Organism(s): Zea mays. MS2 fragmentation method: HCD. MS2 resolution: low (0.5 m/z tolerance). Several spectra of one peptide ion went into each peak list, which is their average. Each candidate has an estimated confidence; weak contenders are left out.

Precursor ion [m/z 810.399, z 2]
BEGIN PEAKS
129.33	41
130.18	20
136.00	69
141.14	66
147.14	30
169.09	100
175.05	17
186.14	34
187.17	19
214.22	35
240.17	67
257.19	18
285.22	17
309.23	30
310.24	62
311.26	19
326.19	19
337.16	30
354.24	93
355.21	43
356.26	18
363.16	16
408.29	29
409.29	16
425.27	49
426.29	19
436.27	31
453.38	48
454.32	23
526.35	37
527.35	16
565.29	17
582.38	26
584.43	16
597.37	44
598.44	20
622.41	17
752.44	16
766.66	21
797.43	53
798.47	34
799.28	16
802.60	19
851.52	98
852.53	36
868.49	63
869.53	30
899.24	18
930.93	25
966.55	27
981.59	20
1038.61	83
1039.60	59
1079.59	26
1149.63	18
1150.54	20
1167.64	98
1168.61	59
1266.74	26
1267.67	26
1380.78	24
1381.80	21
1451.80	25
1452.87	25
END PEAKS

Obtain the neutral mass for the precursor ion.
1618.783 Da, which is the difference m/z − 1.00728 multiplied by 2.

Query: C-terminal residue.
Lysine [K].

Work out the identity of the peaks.
y1 = 147.14, y2 = 310.24, y4 = 526.35, y5 = 597.37, y7 = 797.43, y8 = 868.49, y9 = 981.59, y10 = 1038.61, y11 = 1167.64, y11^2 = 584.43, y12 = 1266.74, y13 = 1380.78, y14 = 1451.80, b2 = 169.09, b3 = 240.17, b4 = 354.24, b5 = 453.38, b6 = 582.38, b8 = 752.44, y11-18 = 1149.63, y11-17 = 1150.54, b4-17 = 337.16, b5-17 = 436.27, b6-17 = 565.29, b7-17 = 622.41, a2 = 141.14, a4 = 326.19, a5 = 425.27, Imm-Y = 136.00, y4 M+1 = 527.35, y5 M+1 = 598.44, y7 M+1 = 798.47, y8 M+1 = 869.53, y10 M+1 = 1039.60, y11 M+1 = 1168.61, y12 M+1 = 1267.67, y13 M+1 = 1381.80, y14 M+1 = 1452.87

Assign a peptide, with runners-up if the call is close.
PAANVEGLAAEASEYK
Confidence: very high, 99%

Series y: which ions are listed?
y1, y2, y4, y5, y7, y8, y9, y10, y11, y12, y13 and y14.

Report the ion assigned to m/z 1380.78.
m/z 1380.78 represents y13, namely the last 13 residues (NVEGLAAEASEYK), charge 1+.

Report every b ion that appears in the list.
b2, b3, b4, b5, b6 and b8.

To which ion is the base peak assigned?
The m/z 169.09 peak is b2, meaning the first 2 residues (PA), charge 1+.